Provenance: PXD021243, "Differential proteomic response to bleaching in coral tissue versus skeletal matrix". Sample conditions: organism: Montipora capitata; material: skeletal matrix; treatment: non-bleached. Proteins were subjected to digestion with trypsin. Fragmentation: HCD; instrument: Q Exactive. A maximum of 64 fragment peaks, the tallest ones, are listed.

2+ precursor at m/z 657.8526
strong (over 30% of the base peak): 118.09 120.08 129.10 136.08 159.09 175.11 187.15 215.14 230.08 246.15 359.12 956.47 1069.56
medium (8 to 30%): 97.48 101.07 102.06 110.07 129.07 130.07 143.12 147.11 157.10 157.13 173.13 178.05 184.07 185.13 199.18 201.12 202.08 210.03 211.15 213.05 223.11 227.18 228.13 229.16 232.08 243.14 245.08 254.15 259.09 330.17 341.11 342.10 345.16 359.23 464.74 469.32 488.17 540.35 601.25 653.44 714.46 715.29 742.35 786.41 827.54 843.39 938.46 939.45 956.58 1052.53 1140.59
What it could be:
1. NDEELNKLLAGV [99%]
Chemical formula: C56H95N15O21
Theoretical neutral mass: 1313.6827 Da
Matched intensity: 58%
Backbone bonds with an ion: 10 of 11
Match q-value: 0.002
Observed mass: 1313.691 Da
Specificity: one end was not made by the enzyme
Order taken from the database: N1-D2
Identified fragments:
mz,ion
101.07,int. AG-28
102.06,Imm-E
118.09,y1
129.07,int. AG
157.10,y2-18
157.13,int. LA-28
175.11,y2
185.13,int. LA
199.18,int. LL-28
202.08,a2
213.05,b2-17
215.14,int. EL-28
227.18,int. LL
228.13,y3-18
230.08,b2
243.14,int. EL
245.08,int. DE
246.15,y3
259.09,int. EE
341.11,b3-18
342.10,b3-17
359.12,b3
359.23,y4
469.32,int. LNKL
488.17,b4
601.25,b5
714.46,y7
715.29,b6
827.54,y8
843.39,b7
938.46,b8-18
939.45,b8-17
956.47,b8
956.58,y9
1052.53,b9-17
1069.56,b9
1140.59,b10